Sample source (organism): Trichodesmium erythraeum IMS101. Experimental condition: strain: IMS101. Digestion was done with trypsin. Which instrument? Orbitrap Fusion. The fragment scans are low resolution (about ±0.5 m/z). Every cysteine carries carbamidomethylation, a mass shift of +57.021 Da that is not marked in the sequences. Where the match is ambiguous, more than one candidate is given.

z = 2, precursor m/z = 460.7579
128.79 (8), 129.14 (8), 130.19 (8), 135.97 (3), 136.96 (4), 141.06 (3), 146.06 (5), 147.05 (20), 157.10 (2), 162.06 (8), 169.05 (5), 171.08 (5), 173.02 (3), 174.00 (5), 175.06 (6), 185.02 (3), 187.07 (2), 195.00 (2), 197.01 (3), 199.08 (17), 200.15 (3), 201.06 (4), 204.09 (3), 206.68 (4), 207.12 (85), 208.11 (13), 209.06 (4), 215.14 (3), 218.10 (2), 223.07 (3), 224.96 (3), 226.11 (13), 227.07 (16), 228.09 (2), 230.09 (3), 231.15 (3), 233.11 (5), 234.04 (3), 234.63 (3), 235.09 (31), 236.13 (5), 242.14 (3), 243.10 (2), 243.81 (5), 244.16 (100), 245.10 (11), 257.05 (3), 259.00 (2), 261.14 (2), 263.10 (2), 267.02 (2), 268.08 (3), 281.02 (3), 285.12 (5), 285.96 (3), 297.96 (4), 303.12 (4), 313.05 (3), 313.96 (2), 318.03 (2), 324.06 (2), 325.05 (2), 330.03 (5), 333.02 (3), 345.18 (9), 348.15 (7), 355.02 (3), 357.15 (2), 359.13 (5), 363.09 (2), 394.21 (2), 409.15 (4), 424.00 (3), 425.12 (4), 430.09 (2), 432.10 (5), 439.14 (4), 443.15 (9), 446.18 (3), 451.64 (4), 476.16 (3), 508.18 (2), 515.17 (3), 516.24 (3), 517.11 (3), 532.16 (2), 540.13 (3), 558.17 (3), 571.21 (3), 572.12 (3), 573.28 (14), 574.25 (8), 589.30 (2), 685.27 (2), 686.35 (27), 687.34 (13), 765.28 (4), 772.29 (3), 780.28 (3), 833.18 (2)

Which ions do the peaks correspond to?
147.05 -> y1, 207.12 -> a2, 226.11 -> y2-H2O, 227.07 -> y2-NH3, 235.09 -> b2, 244.16 -> y2, 348.15 -> b3, 359.13 -> y3, 443.15 -> y4-NH3 or b4-H2O, 573.28 -> y5, 686.35 -> y6, 687.34 -> y6 isotope

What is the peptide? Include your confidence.
SFLITDPK, secure, 99%

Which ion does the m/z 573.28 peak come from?
Identity of m/z 573.28: y5 - the last 5 residues (ITDPK), charge 1+.

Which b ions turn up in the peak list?
b2 and b3.